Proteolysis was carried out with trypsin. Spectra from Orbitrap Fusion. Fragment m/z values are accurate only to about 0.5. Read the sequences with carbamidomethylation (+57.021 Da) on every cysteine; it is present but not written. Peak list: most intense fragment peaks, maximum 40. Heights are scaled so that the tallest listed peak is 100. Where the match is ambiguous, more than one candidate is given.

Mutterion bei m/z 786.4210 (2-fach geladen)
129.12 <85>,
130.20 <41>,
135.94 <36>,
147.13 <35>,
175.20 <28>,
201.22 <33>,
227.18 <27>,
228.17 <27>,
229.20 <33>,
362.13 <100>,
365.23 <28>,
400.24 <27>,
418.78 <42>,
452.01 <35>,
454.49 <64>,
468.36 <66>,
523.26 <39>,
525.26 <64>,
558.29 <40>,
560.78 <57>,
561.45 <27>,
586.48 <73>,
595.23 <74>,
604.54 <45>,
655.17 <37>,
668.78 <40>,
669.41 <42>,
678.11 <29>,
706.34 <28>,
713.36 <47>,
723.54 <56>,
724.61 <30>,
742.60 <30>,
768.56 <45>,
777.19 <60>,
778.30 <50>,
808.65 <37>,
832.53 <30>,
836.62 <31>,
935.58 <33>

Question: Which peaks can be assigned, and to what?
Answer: 147.13 y1, 365.23 y3, 452.01 y4, 523.26 y5, 400.24 b4, 586.48 b6, 723.54 b7, 836.62 b8, 935.58 b9, 678.11 b13++, 129.12 y1-H2O, 832.53 y8-NH3, 706.34 b7-NH3, 777.19 p-H2O++, 724.61 b7 isotope

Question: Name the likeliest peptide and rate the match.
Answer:
  ARGDSVHLVNASFAK - 0.99